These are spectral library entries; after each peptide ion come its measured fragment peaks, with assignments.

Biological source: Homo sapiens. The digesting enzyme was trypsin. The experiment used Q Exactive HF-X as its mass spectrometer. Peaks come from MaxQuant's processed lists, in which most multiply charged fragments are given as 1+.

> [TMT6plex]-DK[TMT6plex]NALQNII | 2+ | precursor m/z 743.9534
101.071   4% [imm Q]; 110.071   9%;
120.081   4%; 136.076   4%;
175.119   3%; 175.156   2%;
176.160   6%; 188.160   4%;
200.139   10% [internal NI-28]; 226.082   2%;
228.134   4% [internal NI]; 230.170   48% [whole tag];
243.109   4% [internal QN]; 245.186   2% [y2];
248.181   16%; 315.259   10%;
317.203   3% [a1]; 343.254   28%;
345.197   9% [b1]; 356.192   2% [internal LQN];
376.275   6%; 377.238   2%;
416.271   3%; 428.343   2%;
456.338   13%; 513.358   6%;
564.348   2%; 599.353   6%;
622.857   4%; 627.403   5%;
628.386   10%; 645.413   8%;
658.370   2%; 702.455   3% [b2];
719.481   2%; 727.457   2%;
729.407   4%; 788.503   3% [a3];
816.497   12% [b3]; 842.492   4%;
859.540   20% [a4]; 887.535   38% [b4];
970.552   2%; 971.550   3%;
972.624   23% [a5]; 1000.618   41% [b5];
1017.645   9%; 1067.567   2%;
1084.592   9%; 1084.687   2%;
1100.683   19% [a6]; 1111.663   3%;
1128.678   68% [b6]; 1171.722   2%;
1198.716   3%; 1214.726   18% [a7];
1225.693   11% [b7-17]; 1242.719   100% [b7];
1310.781   4%; 1311.748   2%;
1327.810   8% [a8]; 1328.775   5%;
1355.801   9% [b8]; 1469.873   6%
Chance of being right: 99%

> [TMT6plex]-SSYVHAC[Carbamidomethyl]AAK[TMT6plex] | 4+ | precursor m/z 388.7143
106.063   3%; 110.071   59% [imm H];
116.016   3%; 133.043   3% [imm C(cam)];
136.076   10% [imm Y]; 146.634   3%;
147.065   4%; 158.760   3%;
162.544   3%; 188.623   4%;
190.717   3%; 209.103   8% [internal HA];
214.226   6%; 214.234   29%;
223.064   8%; 226.862   3%;
230.170   34% [whole tag]; 244.966   4%;
247.178   3%; 248.181   55%;
271.784   3%; 273.654   3%;
285.009   3%; 287.289   3%;
289.208   6% [a1]; 293.584   3%;
345.181   3%; 367.230   7%;
376.276   100% [y1]; 401.716   4%;
403.385   3%; 403.426   4%;
404.234   7% [b2]; 406.767   3%;
423.737   8%; 446.248   7%;
447.313   35% [y2]; 469.385   3%;
472.246   15%; 510.727   3%;
517.750   9% [b7^2]; 567.298   9% [b3];
573.691   3%; 634.404   3%;
666.368   31% [b4]; 695.659   3%;
775.430   39% [a5]; 803.426   57% [b5];
874.463   35% [b6]; 943.507   3%;
1006.499   20%; 1124.919   3%;
1228.447   3%; 1234.750   4%;
1416.541   3%; 1526.677   3%;
1548.668   3%
Chance of being right: 99%

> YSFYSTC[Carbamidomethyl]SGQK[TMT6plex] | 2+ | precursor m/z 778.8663
110.071   4%; 120.081   100% [imm F];
133.043   6% [imm C(cam)]; 136.076   58% [imm Y];
171.077   4%; 175.119   3%;
175.157   3%; 178.086   4%;
188.160   2%; 207.113   9% [internal SF-28];
223.108   17% [a2]; 230.171   44% [whole tag];
233.092   20% [b2-18]; 235.108   9% [internal SF];
235.144   3%; 240.098   2%;
248.070   2% [internal C[Carbamidomethyl]S]; 248.181   15%;
251.103   30% [b2]; 262.086   5% [internal TC[Carbamidomethyl]];
263.140   2%; 283.145   24% [internal FY-28];
311.140   8% [internal FY]; 313.244   2%;
316.130   3%; 320.124   3%;
331.108   3%; 334.140   3%;
335.140   4%; 352.166   2%;
353.150   5%; 376.276   49% [y1];
380.161   44% [b3-18]; 386.136   2%;
398.172   12% [b3]; 403.161   3%;
467.193   3%; 487.309   4% [y2-17];
503.257   2%; 504.335   16% [y2];
533.242   3%; 561.357   42% [y3];
587.324   3%; 648.389   56% [y4];
687.493   3%; 791.393   4% [y5-17];
808.420   40% [y5]; 909.468   34% [y6];
914.565   2%; 960.478   3%;
961.482   5%; 971.436   6%;
978.494   3% [y7-18]; 979.487   5%;
996.500   23% [y7]; 997.502   32%;
1159.565   17% [y8]; 1254.766   3%;
1399.617   3%; 1400.823   2%;
1539.924   2%; 1557.761   5%;
1557.939   14%; 1612.954   3%
Chance of being right: 99%

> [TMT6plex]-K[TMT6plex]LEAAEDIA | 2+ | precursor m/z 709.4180
110.071   4%; 120.081   2%;
136.076   2%; 175.119   2%;
176.160   3%; 188.160   2%;
201.124   4% [internal DI-28]; 203.139   2% [y2];
210.025   1%; 213.321   1%;
229.118   1% [internal DI]; 230.171   19% [whole tag];
245.077   1% [internal ED]; 248.181   6%;
273.213   1%; 294.218   2%;
301.208   2%; 316.114   1% [internal AED];
329.236   1%; 331.218   1%;
376.276   7%; 429.266   2%;
429.302   2%; 430.286   3%;
472.323   5%; 505.318   2%;
527.340   1%; 559.434   2% [a1];
587.429   3% [b1]; 615.330   5%;
671.430   2%; 672.518   2% [a2];
689.440   1%; 700.513   3% [b2];
728.416   1%; 742.466   2%;
761.418   2%; 800.457   1%;
801.562   4% [a3]; 813.504   2%;
829.555   17% [b3]; 858.472   2%;
872.598   4% [a4]; 900.593   13% [b4];
942.549   2%; 971.630   12% [b5];
1041.574   1%; 1057.574   10%;
1072.678   6% [a6]; 1100.673   14% [b6];
1117.697   1%; 1143.715   7%;
1170.658   1%; 1197.689   3% [b7-18];
1215.700   100% [b7]; 1241.697   1%;
1259.717   9%; 1300.789   2% [a8];
1328.785   3% [b8]; 1353.699   1%;
1380.847   1%; 1399.825   3%;
1417.847   23%
Chance of being right: 99%

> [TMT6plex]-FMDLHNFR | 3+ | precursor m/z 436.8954
104.053   5% [imm M]; 110.071   78% [imm H];
112.087   4% [imm R-17]; 116.071   2%;
120.081   14% [imm F]; 136.076   3%;
155.081   2%; 158.092   5% [y1-17];
166.061   5%; 175.119   25% [y1];
176.160   2%; 183.149   2%;
188.160   2%; 190.098   2%;
207.088   2%; 223.156   3% [internal LH-28];
230.170   29% [whole tag]; 234.124   14% [internal NF-28];
235.083   2%; 248.181   4%;
251.151   6% [internal LH]; 252.109   9% [internal HN];
262.119   3% [internal NF]; 278.635   2% [y4-17^2];
288.203   3%; 305.161   4% [y2-17];
315.145   2%; 315.213   2%;
322.188   14% [y2]; 342.143   2%;
343.254   4%; 349.244   7% [a1];
376.276   12%; 377.239   28% [b1];
381.168   1%; 401.194   2%;
402.178   4%; 419.204   12% [y3-17];
420.281   5%; 447.199   3%;
447.312   1%; 449.278   2%;
458.281   5%; 480.287   2% [a2];
508.279   15% [b2]; 525.307   4%;
532.366   4%; 551.322   6%;
556.264   3% [y4-17]; 573.290   69% [y4];
585.381   3%; 590.318   2%;
618.312   2%; 622.302   3%;
623.307   100% [b3]; 629.419   2%;
645.461   6%; 686.374   8% [y5];
708.395   3% [a4]; 715.453   2%;
736.390   9% [b4]; 801.401   3% [y6];
871.454   48%; 872.578   5%
Chance of being right: 99%